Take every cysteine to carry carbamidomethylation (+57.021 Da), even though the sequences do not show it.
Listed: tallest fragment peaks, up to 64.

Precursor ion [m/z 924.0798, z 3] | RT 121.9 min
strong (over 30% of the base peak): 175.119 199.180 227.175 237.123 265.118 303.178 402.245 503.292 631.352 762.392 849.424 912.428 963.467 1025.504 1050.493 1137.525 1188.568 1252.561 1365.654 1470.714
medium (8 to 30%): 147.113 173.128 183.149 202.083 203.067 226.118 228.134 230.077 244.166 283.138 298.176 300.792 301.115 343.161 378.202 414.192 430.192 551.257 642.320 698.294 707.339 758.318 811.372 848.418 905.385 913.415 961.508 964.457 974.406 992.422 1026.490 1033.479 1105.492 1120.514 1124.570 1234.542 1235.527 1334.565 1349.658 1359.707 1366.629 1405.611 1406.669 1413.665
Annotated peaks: 175.119 is y1, 199.180 is a2, 202.083 is internal-SN, 203.067 is internal-DS, 227.175 is b2, 228.134 is internal-LN, 230.077 is internal-ND, 301.115 is internal-NDA, 303.178 is y2, 343.161 is internal-LND, 402.245 is y3, 430.192 is internal-SLND, 503.292 is y4, 631.352 is y5, 758.318 is b7, 762.392 is y6, 849.424 is y7, 905.385 is b8, 963.467 is y8, 974.406 is b9-H2O, 992.422 is b9, 1033.479 is y9-NH3, 1050.493 is y9, 1105.492 is b10, 1120.514 is y10-NH3, 1137.525 is y10, 1234.542 is y11-H2O, 1235.527 is y11-NH3, 1252.561 is y11, 1334.565 is b12, 1365.654 is y12, 1405.611 is b13
Matches: {"LLEDGDDFSLNDALDSSNSMQTVQR": "90%"}
PTMs: none; Formula: C113H180N32O47S; Calculated mass: 2769.2399 Da; Bond coverage: 18 of 24; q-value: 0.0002; From protein: Keratin, type I cytoskeletal 18 (Krt18, Q5BJY9); Residues: 376-400; Neutral mass: 2769.218 Da; Residues whose order the peaks leave open: E3-D7, N11-D12

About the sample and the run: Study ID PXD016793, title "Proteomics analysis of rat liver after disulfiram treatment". Organism: Rattus norvegicus. Conditions of this sample: strain: Sprague-Dawley; material: liver; treatment: disulfiram; dose: 100 mg/kg body weight; medium: standard diet; time: 12 weeks. Peptides were generated by digestion with trypsin. The peptide ions were fragmented by HCD; the mass spectrometer was Q Exactive.